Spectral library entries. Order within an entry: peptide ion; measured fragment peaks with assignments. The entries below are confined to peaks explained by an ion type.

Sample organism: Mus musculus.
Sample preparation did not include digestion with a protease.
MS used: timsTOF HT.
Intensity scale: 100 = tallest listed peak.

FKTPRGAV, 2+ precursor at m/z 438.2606
259.143 2 b2-NH3
276.172 2 b2
306.682 4 b5-H2O 2+
355.723 3 y7-H2O 2+
377.217 3 b3
379.716 4 b7 2+
385.219 3 y4-NH3
402.247 3 y4
456.260 2 b4-H2O
474.271 2 b4
482.273 5 y5-NH3
499.298 54 y5
582.336 17 y6-H2O
583.325 4 y6-NH3
600.347 100 y6
710.431 4 y7-H2O
711.411 3 y7-NH3
728.442 34 y7
Estimated confidence: confident, 99%